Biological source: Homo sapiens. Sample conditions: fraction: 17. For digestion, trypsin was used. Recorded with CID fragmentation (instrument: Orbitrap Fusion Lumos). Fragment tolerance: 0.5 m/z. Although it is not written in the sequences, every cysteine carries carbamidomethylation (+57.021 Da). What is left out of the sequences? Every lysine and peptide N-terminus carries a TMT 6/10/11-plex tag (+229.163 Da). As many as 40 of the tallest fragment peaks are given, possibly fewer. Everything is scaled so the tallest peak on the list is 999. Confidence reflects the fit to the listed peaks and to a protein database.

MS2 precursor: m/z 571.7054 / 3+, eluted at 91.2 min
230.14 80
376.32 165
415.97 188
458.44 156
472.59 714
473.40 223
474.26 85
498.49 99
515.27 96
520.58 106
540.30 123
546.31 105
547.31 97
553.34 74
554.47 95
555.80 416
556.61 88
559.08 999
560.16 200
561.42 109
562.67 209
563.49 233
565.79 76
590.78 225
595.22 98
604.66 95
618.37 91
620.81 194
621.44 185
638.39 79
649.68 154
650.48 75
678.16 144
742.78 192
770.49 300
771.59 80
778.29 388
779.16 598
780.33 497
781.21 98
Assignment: WGKLPLSPK [confident]
Modifications: only the fixed ones
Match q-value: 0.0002
Protein match: Calpain-7 (CAPN7, Q9Y6W3)
Observed mass: 1712.094 Da
Residues whose order the peaks leave open: G2-K3, P5-P8
What each peak is:
230.14 80 ?
376.32 165 y1
415.97 188 b3²⁺
458.44 156 ?
472.59 714 b4²⁺
473.40 223 ?
474.26 85 ?
498.49 99 ?
515.27 96 ?
520.58 106 ?
540.30 123 ?
546.31 105 ?
547.31 97 ?
553.34 74 ?
554.47 95 ?
555.80 416 ?
556.61 88 ?
559.08 999 ?
560.16 200 ?
561.42 109 ?
562.67 209 ?
563.49 233 ?
565.79 76 prec-H2O³⁺
590.78 225 ?
595.22 98 ?
604.66 95 ?
618.37 91 ?
620.81 194 y7²⁺ or b7²⁺
621.44 185 ?
638.39 79 ?
649.68 154 y8²⁺
650.48 75 ?
678.16 144 ?
742.78 192 ?
770.49 300 y5
771.59 80 y5 M+1
778.29 388 ?
779.16 598 ?
780.33 497 ?
781.21 98 ?